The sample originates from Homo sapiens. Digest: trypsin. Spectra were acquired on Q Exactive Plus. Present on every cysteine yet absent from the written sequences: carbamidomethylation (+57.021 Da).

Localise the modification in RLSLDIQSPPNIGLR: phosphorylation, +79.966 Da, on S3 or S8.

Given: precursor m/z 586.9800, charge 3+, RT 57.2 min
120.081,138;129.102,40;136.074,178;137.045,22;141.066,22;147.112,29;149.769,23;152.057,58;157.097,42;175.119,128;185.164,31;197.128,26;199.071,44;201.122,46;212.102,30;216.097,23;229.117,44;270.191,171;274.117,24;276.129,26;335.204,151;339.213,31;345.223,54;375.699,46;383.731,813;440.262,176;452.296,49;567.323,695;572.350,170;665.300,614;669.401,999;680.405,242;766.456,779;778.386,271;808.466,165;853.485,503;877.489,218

The modification is assigned to S3: RLS(ph)LDIQSPPNIGLR. Take b5 at 665.300, b6 at 778.386 and y8 at 853.485: this evidence fits S3 and not S8.

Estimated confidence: almost certain
Explained peaks:
  175.119 y1
  201.122 LD-CO internal
  212.102 PN internal
  216.097 QS internal
  229.117 LD internal
  270.191 b2
  335.204 y6^2+
  339.213 b3-H3PO4
  345.223 y3
  383.731 y7^2+
  452.296 b4-H3PO4
  567.323 b5-H3PO4
  572.350 y5
  665.300 b5
  669.401 y6
  680.405 b6-H3PO4
  766.456 y7
  778.386 b6
  808.466 b7-H3PO4
  853.485 y8